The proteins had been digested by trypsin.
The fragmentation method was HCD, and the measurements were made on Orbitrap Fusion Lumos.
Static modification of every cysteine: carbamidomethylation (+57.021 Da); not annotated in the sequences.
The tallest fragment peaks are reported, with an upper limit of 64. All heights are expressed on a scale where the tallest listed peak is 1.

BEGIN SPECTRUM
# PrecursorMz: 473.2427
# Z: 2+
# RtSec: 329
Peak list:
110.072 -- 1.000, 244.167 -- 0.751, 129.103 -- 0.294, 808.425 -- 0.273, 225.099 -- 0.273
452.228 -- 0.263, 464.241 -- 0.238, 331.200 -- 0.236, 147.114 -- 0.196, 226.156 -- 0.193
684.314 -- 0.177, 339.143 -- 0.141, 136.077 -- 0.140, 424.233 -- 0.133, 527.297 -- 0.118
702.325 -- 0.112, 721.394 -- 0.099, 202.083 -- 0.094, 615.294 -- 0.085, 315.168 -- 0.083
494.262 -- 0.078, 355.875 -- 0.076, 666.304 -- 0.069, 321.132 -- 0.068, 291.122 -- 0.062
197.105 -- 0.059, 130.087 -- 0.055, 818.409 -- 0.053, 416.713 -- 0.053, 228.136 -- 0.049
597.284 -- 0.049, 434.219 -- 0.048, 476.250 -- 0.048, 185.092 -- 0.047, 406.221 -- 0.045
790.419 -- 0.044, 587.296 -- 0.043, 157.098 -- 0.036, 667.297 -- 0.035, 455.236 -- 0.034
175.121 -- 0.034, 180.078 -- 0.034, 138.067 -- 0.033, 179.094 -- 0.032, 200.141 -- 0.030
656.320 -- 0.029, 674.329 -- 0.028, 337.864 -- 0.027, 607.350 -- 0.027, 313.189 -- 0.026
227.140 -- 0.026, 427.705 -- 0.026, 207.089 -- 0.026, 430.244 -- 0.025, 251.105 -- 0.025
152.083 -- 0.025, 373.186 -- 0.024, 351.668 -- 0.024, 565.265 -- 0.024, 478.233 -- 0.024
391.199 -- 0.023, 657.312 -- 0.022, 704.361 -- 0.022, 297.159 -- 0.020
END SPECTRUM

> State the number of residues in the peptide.
8 residues.

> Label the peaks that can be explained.
110.072 (imm. H); 129.103 (y1-H2O); 130.087 (y1-NH3); 136.077 (imm. Y); 147.114 (y1); 157.098 (internal SP-CO); 185.092 (internal SP); 197.105 (a2); 200.141 (internal NI-CO); 202.083 (internal SN); 207.089 (b2-H2O); 225.099 (b2); 226.156 (y2-H2O); 227.140 (y2-NH3); 228.136 (internal NI); 244.167 (y2); 251.105 (internal YS); 297.159 (internal SNI-H2O); 313.189 (y3-H2O); 315.168 (internal SNI); 321.132 (b3-H2O); 331.200 (y3); 339.143 (b3); 351.668 (b6²⁺); 391.199 (internal NIY); 424.233 (a4); 434.219 (b4-H2O); 452.228 (b4); 464.241 (p-H2O²⁺); 476.250 (y4-H2O); 478.233 (internal SNIY); 494.262 (y4); 587.296 (a5); 597.284 (b5-H2O); 607.350 (y5); 615.294 (b5); 674.329 (a6); 684.314 (b6-H2O); 702.325 (b6); 704.361 (y6-NH3); 721.394 (y6); 790.419 (y7-H2O); 808.425 (y7)

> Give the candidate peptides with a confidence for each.
HSNIYSPK - confident, 99%